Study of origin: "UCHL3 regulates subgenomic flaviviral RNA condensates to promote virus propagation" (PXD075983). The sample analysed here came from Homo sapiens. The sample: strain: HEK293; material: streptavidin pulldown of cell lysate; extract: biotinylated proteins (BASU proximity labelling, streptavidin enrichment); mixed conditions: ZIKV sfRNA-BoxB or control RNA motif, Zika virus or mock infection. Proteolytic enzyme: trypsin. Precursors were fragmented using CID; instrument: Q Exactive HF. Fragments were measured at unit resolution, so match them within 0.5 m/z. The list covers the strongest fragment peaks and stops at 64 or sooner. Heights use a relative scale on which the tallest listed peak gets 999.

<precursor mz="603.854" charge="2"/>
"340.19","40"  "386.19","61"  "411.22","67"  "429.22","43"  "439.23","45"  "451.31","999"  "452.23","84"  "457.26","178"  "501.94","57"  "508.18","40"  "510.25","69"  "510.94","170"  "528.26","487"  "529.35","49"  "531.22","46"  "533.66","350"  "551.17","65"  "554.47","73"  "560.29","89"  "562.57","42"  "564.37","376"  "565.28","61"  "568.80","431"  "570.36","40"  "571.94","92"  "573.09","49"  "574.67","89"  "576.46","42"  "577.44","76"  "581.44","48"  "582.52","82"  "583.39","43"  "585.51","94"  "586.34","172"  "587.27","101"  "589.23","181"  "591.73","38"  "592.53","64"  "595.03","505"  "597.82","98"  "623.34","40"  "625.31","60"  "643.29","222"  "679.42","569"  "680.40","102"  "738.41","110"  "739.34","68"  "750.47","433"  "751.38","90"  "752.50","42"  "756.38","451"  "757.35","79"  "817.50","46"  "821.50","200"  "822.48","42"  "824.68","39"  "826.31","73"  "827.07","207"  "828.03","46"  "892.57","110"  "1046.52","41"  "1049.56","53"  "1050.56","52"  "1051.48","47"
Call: VSQAAADLK(tmtpro) - secure, 99%
Elemental formula: C46[13C]7H92N12[15N]2O17; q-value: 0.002; Residues whose order the peaks leave open: V1-S2
Identified fragments:
"340.19","40"[n/a]  "386.19","61"[b(4)]  "411.22","67"[y(5)^2+]  "429.22","43"[a(5)]  "439.23","45"[b(5)-H2O]  "451.31","999"[y(1)]  "452.23","84"[y(1) iso1]  "457.26","178"[b(5)]  "501.94","57"[n/a]  "508.18","40"[n/a]  "510.25","69"[b(6)-H2O]  "510.94","170"[y(7)^2+]  "528.26","487"[b(6)]  "529.35","49"[b(6) iso1]  "531.22","46"[n/a]  "533.66","350"[n/a]  "551.17","65"[n/a]  "554.47","73"[n/a]  "560.29","89"[n/a]  "562.57","42"[n/a]  "564.37","376"[y(2)]  "565.28","61"[y(2) iso1]  "568.80","431"[n/a]  "570.36","40"[n/a]  "571.94","92"[n/a]  "573.09","49"[n/a]  "574.67","89"[n/a]  "576.46","42"[n/a]  "577.44","76"[n/a]  "581.44","48"[n/a]  "582.52","82"[n/a]  "583.39","43"[n/a]  "585.51","94"[n/a]  "586.34","172"[n/a]  "587.27","101"[n/a]  "589.23","181"[n/a]  "591.73","38"[n/a]  "592.53","64"[n/a]  "595.03","505"[precursor-H2O^2+]  "597.82","98"[n/a]  "623.34","40"[n/a]  "625.31","60"[b(7)-H2O]  "643.29","222"[b(7)]  "679.42","569"[y(3)]  "680.40","102"[y(3) iso1]  "738.41","110"[b(8)-H2O]  "739.34","68"[n/a]  "750.47","433"[y(4)]  "751.38","90"[y(4) iso1]  "752.50","42"[n/a]  "756.38","451"[b(8)]  "757.35","79"[b(8) iso1]  "817.50","46"[n/a]  "821.50","200"[y(5)]  "822.48","42"[y(5) iso1]  "824.68","39"[n/a]  "826.31","73"[n/a]  "827.07","207"[n/a]  "828.03","46"[n/a]  "892.57","110"[y(6)]  "1046.52","41"[n/a]  "1049.56","53"[n/a]  "1050.56","52"[n/a]  "1051.48","47"[n/a]